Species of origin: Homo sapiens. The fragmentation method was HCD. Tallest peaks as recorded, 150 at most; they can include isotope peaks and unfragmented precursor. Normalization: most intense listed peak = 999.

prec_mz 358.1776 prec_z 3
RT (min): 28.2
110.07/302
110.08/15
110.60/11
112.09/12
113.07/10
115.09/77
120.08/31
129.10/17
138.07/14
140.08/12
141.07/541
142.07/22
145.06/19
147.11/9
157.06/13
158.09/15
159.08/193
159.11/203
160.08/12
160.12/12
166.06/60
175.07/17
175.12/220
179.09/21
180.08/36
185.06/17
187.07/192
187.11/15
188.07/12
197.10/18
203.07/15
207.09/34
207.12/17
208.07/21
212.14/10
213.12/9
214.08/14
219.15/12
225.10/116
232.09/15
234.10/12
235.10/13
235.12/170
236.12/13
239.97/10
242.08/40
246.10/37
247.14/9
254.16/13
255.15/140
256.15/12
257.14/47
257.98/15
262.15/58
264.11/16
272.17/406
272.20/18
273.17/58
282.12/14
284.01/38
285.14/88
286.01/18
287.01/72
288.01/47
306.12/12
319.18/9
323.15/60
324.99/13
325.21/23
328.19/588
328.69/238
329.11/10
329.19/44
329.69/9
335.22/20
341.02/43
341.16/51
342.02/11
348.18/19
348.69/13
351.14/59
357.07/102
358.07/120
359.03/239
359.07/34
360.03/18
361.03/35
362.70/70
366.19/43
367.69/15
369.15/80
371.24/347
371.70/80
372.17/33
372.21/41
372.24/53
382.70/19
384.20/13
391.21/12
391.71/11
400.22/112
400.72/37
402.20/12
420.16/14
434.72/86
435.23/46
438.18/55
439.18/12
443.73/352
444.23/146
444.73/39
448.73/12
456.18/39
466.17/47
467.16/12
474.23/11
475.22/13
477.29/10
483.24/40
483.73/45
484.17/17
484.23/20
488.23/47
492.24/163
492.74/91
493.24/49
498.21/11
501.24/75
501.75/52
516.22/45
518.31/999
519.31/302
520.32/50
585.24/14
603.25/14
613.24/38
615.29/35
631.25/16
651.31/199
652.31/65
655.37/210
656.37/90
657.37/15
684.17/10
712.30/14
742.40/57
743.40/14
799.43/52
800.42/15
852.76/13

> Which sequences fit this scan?
ADSGSHFVPR [high, 99%]

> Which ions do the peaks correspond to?
110.07 imm(H), 112.09 imm(R-17), 120.08 imm(F), 145.06 int(SG), 158.09 y1-17, 159.08 a2, 160.08 a2 M+1, 175.07 int(DS-28), 175.12 y1, 185.06 int(DS-18), 187.07 b2, 188.07 b2 M+1, 197.10 int(SH-28), 203.07 int(DS), 207.09 int(SH-18), 214.08 int(SGS-18), 219.15 int(FV-28), 225.10 int(SH), 232.09 int(SGS), 247.14 int(FV), 254.16 y2-18, 255.15 y2-17, 256.15 y2-17 M+1, 257.14 int(HF-28), 264.11 int(GSH-18), 272.17 y2, 273.17 y2 M+1, 282.12 int(GSH), 285.14 int(HF), 328.19 y5^2, 328.69 y5^2 M+1, 329.19 y5^2 M+2, 329.69 y5^2 M+3, 362.70 y6-18^2, 369.15 int(SGSH), 371.24 y3, 371.70 y6^2, 372.17 int(SHF), 372.21 y6^2 M+1, 384.20 int(HFV), 391.21 y7-18^2, 391.71 y7-18^2 M+1, 400.22 y7^2, 400.72 y7^2 M+1, 434.72 y8-18^2, 435.23 y8-18^2 M+1, 443.73 y8^2, 444.23 y8^2 M+1, 444.73 y8^2 M+2, 492.24 y9-18^2, 492.74 y9-18^2 M+1, 493.24 y9-18^2 M+2, 501.24 y9^2, 501.75 y9^2 M+1, 518.31 y4, 519.31 y4 M+1, 520.32 y4 M+2, 655.37 y5, 656.37 y5 M+1, 657.37 y5 M+2, 742.40 y6, 743.40 y6 M+1, 799.43 y7

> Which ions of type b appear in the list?
b2.

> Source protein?
Ataxin-1 (ATXN1, P54253), residues 294 to 303.

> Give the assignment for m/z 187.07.
m/z: 187.07 | Ion: b2 | Description: the first 2 residues (AD), charge 1+